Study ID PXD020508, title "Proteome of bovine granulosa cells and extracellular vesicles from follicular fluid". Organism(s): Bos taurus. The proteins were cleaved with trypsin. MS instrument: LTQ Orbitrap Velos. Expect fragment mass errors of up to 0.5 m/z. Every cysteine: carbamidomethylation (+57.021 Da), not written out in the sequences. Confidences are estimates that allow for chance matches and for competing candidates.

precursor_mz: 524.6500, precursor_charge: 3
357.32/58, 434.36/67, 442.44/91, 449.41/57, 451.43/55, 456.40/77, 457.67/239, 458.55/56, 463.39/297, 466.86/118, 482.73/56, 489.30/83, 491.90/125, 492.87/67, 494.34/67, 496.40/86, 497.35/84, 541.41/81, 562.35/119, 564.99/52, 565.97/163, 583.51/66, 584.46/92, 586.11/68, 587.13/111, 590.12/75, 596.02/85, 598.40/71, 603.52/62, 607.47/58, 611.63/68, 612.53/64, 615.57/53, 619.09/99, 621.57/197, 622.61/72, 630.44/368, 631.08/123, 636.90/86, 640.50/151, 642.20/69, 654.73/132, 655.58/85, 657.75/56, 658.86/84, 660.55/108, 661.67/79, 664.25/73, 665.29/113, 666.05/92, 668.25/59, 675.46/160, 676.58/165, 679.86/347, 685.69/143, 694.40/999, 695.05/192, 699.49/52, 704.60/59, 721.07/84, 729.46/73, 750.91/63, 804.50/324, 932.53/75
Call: ALKEVVKEIQTSVK
Reliability: 99%
Modifications: none
Chemical formula: C70H126N18O22
Matched intensity: 38%
Backbone bonds with an ion: 9 of 13
Species: Bos taurus
Measured neutral mass: 1570.928 Da
Peak annotations:
y12++ 694.40
y11++ 630.44
y7 804.50
y11-H2O++ 621.57
y10++ 565.97
y6 675.46
b6 640.50
y5 562.35
y8++ 466.86
b4 442.44
b5 541.41
y8 932.53
y4 434.36
b8++ 449.41